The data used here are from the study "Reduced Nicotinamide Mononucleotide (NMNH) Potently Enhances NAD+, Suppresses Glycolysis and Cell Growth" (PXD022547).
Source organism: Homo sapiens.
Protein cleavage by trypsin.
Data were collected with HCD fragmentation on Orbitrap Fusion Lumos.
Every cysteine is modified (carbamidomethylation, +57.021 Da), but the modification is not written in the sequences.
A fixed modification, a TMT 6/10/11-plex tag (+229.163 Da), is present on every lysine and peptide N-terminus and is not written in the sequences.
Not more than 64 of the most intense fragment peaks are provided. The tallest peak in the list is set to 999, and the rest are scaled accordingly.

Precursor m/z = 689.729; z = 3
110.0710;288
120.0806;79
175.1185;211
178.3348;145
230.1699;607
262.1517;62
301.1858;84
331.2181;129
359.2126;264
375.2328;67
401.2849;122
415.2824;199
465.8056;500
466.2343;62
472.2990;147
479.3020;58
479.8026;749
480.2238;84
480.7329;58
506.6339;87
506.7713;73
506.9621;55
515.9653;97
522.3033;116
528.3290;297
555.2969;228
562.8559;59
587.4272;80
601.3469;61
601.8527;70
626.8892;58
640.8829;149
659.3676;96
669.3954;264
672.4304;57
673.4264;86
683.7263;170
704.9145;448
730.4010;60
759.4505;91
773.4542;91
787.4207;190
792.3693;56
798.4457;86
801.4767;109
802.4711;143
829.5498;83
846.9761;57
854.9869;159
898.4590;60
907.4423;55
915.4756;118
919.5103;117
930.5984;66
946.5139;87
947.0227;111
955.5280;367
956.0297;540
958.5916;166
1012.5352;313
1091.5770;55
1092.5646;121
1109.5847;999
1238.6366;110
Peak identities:
- y1, 175.1185
- y2, 262.1517
- y3, 375.2328
- y4, 522.3033
- y5, 659.3676
- y6, 730.4010
- y7, 787.4207
- y8, 915.4756
- y9, 1012.5352
- y9²⁺, 506.7713
- y10, 1109.5847
- y10²⁺, 555.2969
- y11, 1238.6366
- y12²⁺, 798.4457
- y13²⁺, 854.9869
- b1, 359.2126
- b2, 472.2990
- b3, 829.5498
- b3²⁺, 415.2824
- b4, 958.5916
- b4²⁺, 479.8026
- b5²⁺, 528.3290
- b7²⁺, 640.8829
- b8²⁺, 669.3954
- b9²⁺, 704.9145
- b10²⁺, 773.4542
- b11²⁺, 846.9761
- b13²⁺, 947.0227
- y8-NH3, 898.4590
- y10-H2O, 1091.5770
- y10-NH3, 1092.5646
- a1, 331.2181
- a4, 930.5984
- precursor-H2O³⁺, 683.7263
- imm(H), 110.0710
- imm(F), 120.0806
- tag ion, 230.1699
Candidates:
1. ELKEPPQGAHFLSR	firm, 99%
PTMs: only the fixed ones | Formula: C88[13C]8H153N23[15N]2O25 | Theoretical neutral mass: 2066.1679 Da | Explained intensity: 69% | Bonds covered: 13 of 13 | Taxon: Homo sapiens | Neutral mass: 2066.165 Da